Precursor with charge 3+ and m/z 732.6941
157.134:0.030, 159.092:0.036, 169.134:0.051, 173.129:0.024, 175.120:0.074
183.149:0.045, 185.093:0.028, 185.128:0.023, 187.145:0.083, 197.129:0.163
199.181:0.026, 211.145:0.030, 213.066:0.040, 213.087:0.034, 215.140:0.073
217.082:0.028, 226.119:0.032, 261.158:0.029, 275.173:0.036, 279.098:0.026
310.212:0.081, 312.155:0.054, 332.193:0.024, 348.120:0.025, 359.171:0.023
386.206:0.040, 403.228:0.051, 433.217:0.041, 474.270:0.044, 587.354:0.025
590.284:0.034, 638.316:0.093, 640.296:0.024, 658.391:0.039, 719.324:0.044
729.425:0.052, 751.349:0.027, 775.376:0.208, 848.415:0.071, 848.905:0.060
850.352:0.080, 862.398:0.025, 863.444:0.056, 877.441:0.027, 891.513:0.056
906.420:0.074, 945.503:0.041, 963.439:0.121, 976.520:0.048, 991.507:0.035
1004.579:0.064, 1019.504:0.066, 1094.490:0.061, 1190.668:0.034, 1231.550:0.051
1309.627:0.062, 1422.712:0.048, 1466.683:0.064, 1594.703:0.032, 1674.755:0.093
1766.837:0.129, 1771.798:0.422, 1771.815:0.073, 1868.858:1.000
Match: LTLPPGATVDHMLMEADEQK
How sure: secure
Modifications: none | Precursor mass error: +0.1 ppm | Intensity explained: 48% | Cleavages seen: 9 of 19 | Source protein: DNA topoisomerase 4 subunit A (parC, A0A7H8UG55) | Protein positions: 574-593 | Species: Enterobacter cloacae
Fragment assignments:
157.134:0.030 <n/a>, 159.092:0.036 <n/a>, 169.134:0.051 <n/a>, 173.129:0.024 <n/a>, 175.120:0.074 <n/a>
183.149:0.045 <int LP-CO>, 185.093:0.028 <n/a>, 185.128:0.023 <n/a>, 187.145:0.083 <a2+>, 197.129:0.163 <b2-H2O+>
199.181:0.026 <n/a>, 211.145:0.030 <int LP>, 213.066:0.040 <n/a>, 213.087:0.034 <n/a>, 215.140:0.073 <b2+>
217.082:0.028 <n/a>, 226.119:0.032 <int PGA>, 261.158:0.029 <n/a>, 275.173:0.036 <y2+>, 279.098:0.026 <n/a>
310.212:0.081 <b3-H2O+>, 312.155:0.054 <n/a>, 332.193:0.024 <n/a>, 348.120:0.025 <n/a>, 359.171:0.023 <n/a>
386.206:0.040 <y3-H2O+>, 403.228:0.051 <n/a>, 433.217:0.041 <n/a>, 474.270:0.044 <n/a>, 587.354:0.025 <n/a>
590.284:0.034 <y5+>, 638.316:0.093 <n/a>, 640.296:0.024 <n/a>, 658.391:0.039 <n/a>, 719.324:0.044 <y6+>
729.425:0.052 <n/a>, 751.349:0.027 <n/a>, 775.376:0.208 <n/a>, 848.415:0.071 <n/a>, 848.905:0.060 <n/a>
850.352:0.080 <n/a>, 862.398:0.025 <n/a>, 863.444:0.056 <n/a>, 877.441:0.027 <n/a>, 891.513:0.056 <n/a>
906.420:0.074 <n/a>, 945.503:0.041 <n/a>, 963.439:0.121 <n/a>, 976.520:0.048 <n/a>, 991.507:0.035 <n/a>
1004.579:0.064 <n/a>, 1019.504:0.066 <n/a>, 1094.490:0.061 <y9+>, 1190.668:0.034 <n/a>, 1231.550:0.051 <y10+>
1309.627:0.062 <n/a>, 1422.712:0.048 <n/a>, 1466.683:0.064 <n/a>, 1594.703:0.032 <n/a>, 1674.755:0.093 <y15+>
1766.837:0.129 <n/a>, 1771.798:0.422 <y16+>, 1771.815:0.073 <n/a>, 1868.858:1.000 <y17+>

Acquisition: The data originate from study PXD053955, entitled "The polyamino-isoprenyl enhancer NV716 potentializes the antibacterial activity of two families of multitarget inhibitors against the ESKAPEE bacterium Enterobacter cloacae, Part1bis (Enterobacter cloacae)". Derived from Enterobacter cloacae. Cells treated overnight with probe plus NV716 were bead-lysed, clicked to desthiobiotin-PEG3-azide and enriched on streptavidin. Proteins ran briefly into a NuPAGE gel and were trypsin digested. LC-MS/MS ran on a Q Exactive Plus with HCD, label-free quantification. Sample conditions: strain: ATCC 23355; material: cell lysate; extract: streptavidin enrichment of click-labelled proteins. Protease for the digest: trypsin. Spectrometer: Q Exactive Plus. Fragments with a clear isotope pattern were recalculated as singly charged ions.